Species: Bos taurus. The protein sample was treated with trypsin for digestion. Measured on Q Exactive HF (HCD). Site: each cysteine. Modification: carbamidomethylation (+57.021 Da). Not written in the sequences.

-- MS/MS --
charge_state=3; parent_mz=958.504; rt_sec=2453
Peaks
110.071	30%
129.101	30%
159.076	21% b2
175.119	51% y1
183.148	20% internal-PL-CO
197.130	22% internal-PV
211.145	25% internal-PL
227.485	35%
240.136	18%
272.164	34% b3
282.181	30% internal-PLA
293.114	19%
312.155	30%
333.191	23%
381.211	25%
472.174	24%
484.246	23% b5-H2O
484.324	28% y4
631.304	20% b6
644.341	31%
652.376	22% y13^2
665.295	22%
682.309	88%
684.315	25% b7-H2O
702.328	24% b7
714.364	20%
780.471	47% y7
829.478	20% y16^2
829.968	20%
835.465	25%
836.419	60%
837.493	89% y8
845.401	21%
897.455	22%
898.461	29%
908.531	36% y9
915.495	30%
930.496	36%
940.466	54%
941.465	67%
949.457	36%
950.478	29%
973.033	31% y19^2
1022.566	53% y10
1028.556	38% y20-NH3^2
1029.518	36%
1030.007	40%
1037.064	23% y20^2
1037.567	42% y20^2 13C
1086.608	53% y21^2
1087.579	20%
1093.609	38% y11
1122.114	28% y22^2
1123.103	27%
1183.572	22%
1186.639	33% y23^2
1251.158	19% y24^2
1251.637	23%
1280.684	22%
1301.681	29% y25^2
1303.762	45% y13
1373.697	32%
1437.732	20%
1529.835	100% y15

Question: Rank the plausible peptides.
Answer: SALTEEAVQSAEKPEPLANAGPQAPVLR [0.99]

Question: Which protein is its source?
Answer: Large ribosomal subunit protein uL4m (MRPL4, Q32PI6), residues 22 to 49.

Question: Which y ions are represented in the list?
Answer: y1, y4, y7, y8, y9, y10, y11, y13, y15, y16, y19, y20, y21, y22, y23, y24 and y25.

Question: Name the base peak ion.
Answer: The signal at m/z 1529.835 is annotated y15: the last 15 residues (PEPLANAGPQAPVLR), charge 1+.

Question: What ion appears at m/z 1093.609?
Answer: The peak at m/z 1093.609 belongs to y11, i.e. the last 11 residues (ANAGPQAPVLR), charge 1+.